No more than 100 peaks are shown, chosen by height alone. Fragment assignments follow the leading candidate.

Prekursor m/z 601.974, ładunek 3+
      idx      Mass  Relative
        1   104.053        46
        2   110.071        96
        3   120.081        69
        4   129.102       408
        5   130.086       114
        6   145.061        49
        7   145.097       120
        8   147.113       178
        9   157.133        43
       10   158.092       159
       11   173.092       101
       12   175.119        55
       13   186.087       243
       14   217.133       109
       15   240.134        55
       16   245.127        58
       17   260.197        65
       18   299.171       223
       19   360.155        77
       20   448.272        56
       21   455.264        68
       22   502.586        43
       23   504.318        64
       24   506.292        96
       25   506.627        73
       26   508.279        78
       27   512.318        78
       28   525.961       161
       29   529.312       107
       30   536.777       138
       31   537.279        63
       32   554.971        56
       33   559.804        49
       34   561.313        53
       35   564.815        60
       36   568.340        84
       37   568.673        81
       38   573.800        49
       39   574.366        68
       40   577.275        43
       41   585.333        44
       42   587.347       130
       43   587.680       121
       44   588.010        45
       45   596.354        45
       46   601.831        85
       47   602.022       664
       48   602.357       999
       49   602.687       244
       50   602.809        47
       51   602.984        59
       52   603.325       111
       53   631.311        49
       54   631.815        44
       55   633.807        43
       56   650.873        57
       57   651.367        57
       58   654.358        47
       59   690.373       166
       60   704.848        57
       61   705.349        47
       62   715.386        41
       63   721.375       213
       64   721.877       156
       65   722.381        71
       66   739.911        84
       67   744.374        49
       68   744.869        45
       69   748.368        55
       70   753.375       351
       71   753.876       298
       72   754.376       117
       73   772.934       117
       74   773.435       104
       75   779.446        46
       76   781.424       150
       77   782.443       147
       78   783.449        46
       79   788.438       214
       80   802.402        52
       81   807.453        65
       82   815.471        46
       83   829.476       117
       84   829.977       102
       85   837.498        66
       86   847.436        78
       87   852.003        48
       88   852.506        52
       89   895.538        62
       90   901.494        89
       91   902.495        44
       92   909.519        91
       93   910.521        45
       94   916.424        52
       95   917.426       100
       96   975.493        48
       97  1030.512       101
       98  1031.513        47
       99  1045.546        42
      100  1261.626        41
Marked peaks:
- 175.119: y1 +R
- 529.312: y5
- 901.494: y8 +PM(+15.99)K
- 1045.546: y10 +GS
- 573.800: y11 2+ +T
- 1261.626: y12 +D
- 631.311: y12 2+
- 704.848: y13 2+ +F
- 753.375: y14 2+ +P
- 502.586: y14 3+
- 186.087: b2 +NA
- 299.171: b3 +I
- 837.498: y8-CH4SO
- 721.375: y14-CH4SO 2+
- 744.374: y14-H2O 2+
- 158.092: a2
- 360.155: int. PFD
- 104.053: immonium M
- 120.081: immonium F
- 631.815: y12 2+ 13C
- 705.349: y13 2+ 13C
- 721.877: y14-CH4SO 2+ 13C
- 722.381: y14-CH4SO 2+ 13C2
- 744.869: y14-H2O 2+ 13C
- 753.876: y14 2+ 13C
- 754.376: y14 2+ 13C2
- 902.495: y8 13C
Matches:
* NAIPFDTGSPM(+15.99)KPSGIR, secure, 99%
Modified residues: oxidation on M11
Chemical formula: C78H126N22O25S
Theoretical neutral mass: 1802.8985 Da
Explained intensity: 27%
Protein's organism: Akkermansia muciniphila
Neutral mass: 1802.900 Da
Residues whose order the peaks leave open: N1-A2, G8-S9, P10-K12, P13-I16
Likely co-fragmented peptide: TPGRLEKIKYNPFLK (3+, m/z 602.02): y1 147.113, y2 260.197, y4 504.318, b6 654.358, y6 781.424, b8 895.538, y7 909.519

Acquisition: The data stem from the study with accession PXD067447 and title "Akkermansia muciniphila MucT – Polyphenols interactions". The sample is from Akkermansia muciniphila ATCC BAA-835. Recorded for this sample: strain: MucT (ATCC BAA-835); material: cells; medium: basal medium; treatment: vehicle control; time: 21 h. Digested with trypsin. Instrument and fragmentation method: Orbitrap Exploris 480, HCD.